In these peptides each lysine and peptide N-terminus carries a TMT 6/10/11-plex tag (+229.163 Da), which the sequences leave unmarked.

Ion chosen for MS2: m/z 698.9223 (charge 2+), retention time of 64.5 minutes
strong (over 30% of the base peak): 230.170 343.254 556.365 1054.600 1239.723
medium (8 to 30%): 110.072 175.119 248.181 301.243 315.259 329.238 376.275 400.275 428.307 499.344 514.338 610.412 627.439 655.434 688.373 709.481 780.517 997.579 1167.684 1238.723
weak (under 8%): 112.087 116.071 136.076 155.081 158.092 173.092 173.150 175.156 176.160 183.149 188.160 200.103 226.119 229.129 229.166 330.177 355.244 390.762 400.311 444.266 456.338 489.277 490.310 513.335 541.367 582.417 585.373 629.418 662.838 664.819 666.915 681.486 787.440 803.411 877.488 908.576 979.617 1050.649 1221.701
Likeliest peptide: LGPLVAQAATAR
P(correct): 99%
Mods: only the fixed ones
Chemical formula: C59[13C]4H110N17[15N]O17
Monoisotopic mass: 1395.8401 Da
Share of listed intensity explained: 44%
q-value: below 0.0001
Source protein: Apolipoprotein E (APOE, F6VBP9)
Neutral mass: 1395.830 Da
Fragment annotation:
- tag ion, 230.170
- y11+, 1054.600
- b1+, 343.254
- y1+, 175.119
- a1+, 315.259
- b5+, 709.481
- b2+, 400.275
- y10+, 997.579
- b4+, 610.412
- b6+, 780.517
- y7+, 688.373
- y1-NH3+, 158.092
- b7+, 908.576
- a4+, 582.417
- a5+, 681.486
- y8+, 787.440
- y2-NH3+, 229.129
- b8+, 979.617
- imm(R-NH3), 112.087
- y3-NH3+, 330.177
- y5+, 489.277
- b9+, 1050.649

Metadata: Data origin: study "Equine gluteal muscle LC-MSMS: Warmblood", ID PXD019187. Sample from Equus caballus. The digesting enzyme was trypsin. Note that the instrument was Q Exactive HF.